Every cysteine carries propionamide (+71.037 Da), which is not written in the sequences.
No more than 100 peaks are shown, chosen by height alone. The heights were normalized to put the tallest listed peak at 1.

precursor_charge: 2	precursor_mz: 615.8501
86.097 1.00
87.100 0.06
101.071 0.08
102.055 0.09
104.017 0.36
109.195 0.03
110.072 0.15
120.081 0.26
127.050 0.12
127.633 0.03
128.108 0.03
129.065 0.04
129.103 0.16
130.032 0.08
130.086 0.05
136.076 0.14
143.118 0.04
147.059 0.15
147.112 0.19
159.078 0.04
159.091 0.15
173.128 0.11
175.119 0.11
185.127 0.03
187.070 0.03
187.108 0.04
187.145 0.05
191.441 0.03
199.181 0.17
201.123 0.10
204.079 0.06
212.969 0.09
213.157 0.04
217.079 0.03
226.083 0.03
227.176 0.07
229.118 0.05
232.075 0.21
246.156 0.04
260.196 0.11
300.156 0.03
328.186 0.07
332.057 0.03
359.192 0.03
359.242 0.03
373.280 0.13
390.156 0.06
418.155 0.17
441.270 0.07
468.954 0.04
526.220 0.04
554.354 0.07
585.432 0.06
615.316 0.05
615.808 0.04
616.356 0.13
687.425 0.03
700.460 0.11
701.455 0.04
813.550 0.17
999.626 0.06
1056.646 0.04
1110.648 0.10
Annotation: y1 +K 147.112, y2 +L 260.196, y3 +L 373.280, y5 +LV 585.432, y6 +D 700.460, y7 +L 813.550, y8 +W 999.626, y9 +G 1056.646, b2 +CG 232.075, b3 +W 418.155, y1-18 129.103, y1-17 130.086, a1 147.059, a2 204.079, a3 390.156, internal LL-28 199.181, internal LD-28 201.123, internal LV 213.157, internal LL 227.176, internal LD 229.118, internal DLV 328.186, internal LDLV 441.270, immonium L/I 86.097, immonium W 159.091, immonium L/I 13C 87.100
Best candidate: CGWLDLVLLK
Probability: 0.99
Modifications: only the fixed ones
Formula: C58H95N13O14S
Calculated mass: 1229.6842 Da
Error: +1.2 ppm
Explained intensity: 56%
Cleavages seen: 8 of 9
Protein: Adenylosuccinate synthetase isozyme 2 (ADSS2, A7MBG0)
Protein positions: 338-347
Taxon: Bos taurus
Residues the ladder does not order: L6-V7

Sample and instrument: The sample was prepared from Bos taurus. Sample conditions: strain: German Holstein; material: kidney cortex and medulla; medium: total mixed ration, 15% crude protein. The peptides come from proteins digested with trypsin. Which instrument? Q Exactive HF.